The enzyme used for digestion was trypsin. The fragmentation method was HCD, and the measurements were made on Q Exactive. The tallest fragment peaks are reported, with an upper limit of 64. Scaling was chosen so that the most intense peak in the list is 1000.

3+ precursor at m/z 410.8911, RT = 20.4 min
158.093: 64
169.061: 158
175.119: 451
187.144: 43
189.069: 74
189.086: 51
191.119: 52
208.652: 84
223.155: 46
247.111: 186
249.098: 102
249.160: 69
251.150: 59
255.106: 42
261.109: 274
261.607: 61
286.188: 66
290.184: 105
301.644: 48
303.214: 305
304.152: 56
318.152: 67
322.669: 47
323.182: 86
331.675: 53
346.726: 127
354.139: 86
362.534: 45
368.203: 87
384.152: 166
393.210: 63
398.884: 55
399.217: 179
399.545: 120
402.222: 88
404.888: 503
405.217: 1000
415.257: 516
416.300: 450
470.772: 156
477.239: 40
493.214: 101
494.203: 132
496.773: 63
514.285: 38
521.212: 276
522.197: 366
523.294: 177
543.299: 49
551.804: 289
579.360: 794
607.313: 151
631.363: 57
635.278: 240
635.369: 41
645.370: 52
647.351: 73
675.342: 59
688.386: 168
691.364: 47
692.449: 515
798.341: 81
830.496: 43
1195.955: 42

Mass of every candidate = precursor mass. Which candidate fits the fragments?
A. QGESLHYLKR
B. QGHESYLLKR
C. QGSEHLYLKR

C, namely QGSEHLYLKR.

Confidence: confident, 99%
Fragment assignments: {"175.119": "y1+", "303.214": "y2+", "416.300": "y3+", "208.652": "y3++", "579.360": "y4+", "290.184": "y4++", "692.449": "y5+", "346.726": "y5++", "415.257": "y6++", "523.294": "y8++", "551.804": "y9++", "368.203": "y9+++", "286.188": "y2-NH3+", "470.772": "y7-H2O++", "514.285": "y8-H2O++", "169.061": "b2-NH3+", "255.106": "b3-H2O+", "384.152": "b4-H2O+", "521.212": "b5-H2O+", "522.197": "b5-NH3+", "261.109": "b5-H2O++", "635.278": "b6-NH3+", "798.341": "b7-NH3+", "158.093": "a2+", "404.888": "p-H2O+++", "405.217": "p-NH3+++", "223.155": "internal-HL-CO", "251.150": "internal-HL", "354.139": "internal-SEH"}